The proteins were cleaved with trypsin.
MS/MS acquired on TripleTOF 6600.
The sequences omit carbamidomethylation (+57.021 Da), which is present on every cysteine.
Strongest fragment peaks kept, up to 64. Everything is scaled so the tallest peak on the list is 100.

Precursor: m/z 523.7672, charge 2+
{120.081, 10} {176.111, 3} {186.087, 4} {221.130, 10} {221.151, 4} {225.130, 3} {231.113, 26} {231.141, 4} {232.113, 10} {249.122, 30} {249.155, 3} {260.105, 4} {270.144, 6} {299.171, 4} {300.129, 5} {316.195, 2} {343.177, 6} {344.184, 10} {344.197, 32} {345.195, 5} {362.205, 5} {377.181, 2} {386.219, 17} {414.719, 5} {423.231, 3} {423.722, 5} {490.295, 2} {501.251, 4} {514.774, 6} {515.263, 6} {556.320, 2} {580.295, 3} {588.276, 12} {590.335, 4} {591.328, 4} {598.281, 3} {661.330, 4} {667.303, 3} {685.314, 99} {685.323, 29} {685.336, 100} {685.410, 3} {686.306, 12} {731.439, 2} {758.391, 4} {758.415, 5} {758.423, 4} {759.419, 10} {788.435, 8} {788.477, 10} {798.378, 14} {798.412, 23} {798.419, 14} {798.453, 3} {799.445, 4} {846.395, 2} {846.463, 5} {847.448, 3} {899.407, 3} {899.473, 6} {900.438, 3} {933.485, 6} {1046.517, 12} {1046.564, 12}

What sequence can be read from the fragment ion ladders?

Converting the precursor at m/z 523.7672 (2+) to neutral mass gives 1045.520 Da.

Stepping through the y ions from the C-terminus, beginning from water plus a proton (19.018):
y ion 386.219: +367.201 = a gap that this step does not resolve
y ion 501.251: +115.032 = D
y ion 588.276: +87.025 = S
y ion 685.323: +97.047 = P
y ion 798.412: +113.089 = L/I
y ion 899.473: +101.061 = T
Last y ion to whole peptide (MH+): 147.05 = F

b ladder, read from the N-terminal end, beginning with a proton (1.007):
b2 249.122: +248.115 = a gap, perhaps F + T
b3 362.205: +113.083 = L/I
b ion 661.330: +299.125 = a gap that this step does not resolve
b ion 758.391: +97.061 = P
Gap between the last b ion and the whole peptide (MH+, less water): 270.13 = a gap, perhaps N + R

From these steps alone: FTLPSDP{270.13}. L stands for leucine or isoleucine, which have the same mass.

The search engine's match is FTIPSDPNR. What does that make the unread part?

The gap of 270.13 is NR, calculated 270.144.
Peptide mass: 1045.519 Da (calculated).

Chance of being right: 0.99
Fragment annotation:
| m/z | ion |
|---|---|
| 120.081 | F immonium |
| 221.130 | a2 |
| 231.113 | b2-H2O |
| 232.113 | b2-H2O M+1 |
| 249.122 | b2 |
| 343.177 | y6++ |
| 344.197 | b3-H2O |
| 345.195 | b3-H2O M+1 |
| 362.205 | b3 |
| 386.219 | y3 |
| 501.251 | y4 |
| 514.774 | precursor-H2O++ |
| 515.263 | precursor-NH3++ |
| 588.276 | y5 |
| 661.330 | b6 |
| 667.303 | y6-H2O |
| 685.323 | y6 |
| 758.391 | b7 |
| 798.412 | y7 |
| 899.473 | y8 |